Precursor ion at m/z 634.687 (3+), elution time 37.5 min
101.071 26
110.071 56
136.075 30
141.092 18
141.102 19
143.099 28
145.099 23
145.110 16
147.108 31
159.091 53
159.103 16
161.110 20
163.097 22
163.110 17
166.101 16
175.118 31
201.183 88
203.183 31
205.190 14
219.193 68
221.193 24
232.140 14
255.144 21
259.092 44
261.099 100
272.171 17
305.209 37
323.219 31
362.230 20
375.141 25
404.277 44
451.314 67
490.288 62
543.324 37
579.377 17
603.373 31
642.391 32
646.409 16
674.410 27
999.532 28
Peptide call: [+304.2054]-GQLATQGGGWVTVAPR
Estimated confidence: 0.99
Mods: an iTRAQ 8-plex tag on the N-terminus
Share of listed intensity explained: 32%
Cleavages seen: 9 of 15
Source protein: Uncharacterized protein (PCOR1329_LOCUS34936, A0ABN9T368)
Residues: 366-381
Measured neutral mass: 1901.039 Da
Ions assigned:
y1+: 175.12
y2+: 272.17
y5+: 543.32
y6+: 642.39
y10+: 999.53
b1+: 362.23
b2+: 490.29
b3+: 603.37
b4+: 674.41
y2-NH3+: 255.14
Q immonium: 101.07
W immonium: 159.09
cleaved tag: 305.21

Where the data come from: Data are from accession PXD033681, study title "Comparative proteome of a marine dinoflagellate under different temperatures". The sample is from Prorocentrum donghaiense. Experimental condition: material: cells; medium: K medium in filtered seawater (30 psu); itraq mix: 19, 22, 25 and 28 °C, two biological replicates each. The proteins had been digested by trypsin. Spectra were recorded on Q Exactive using HCD fragmentation.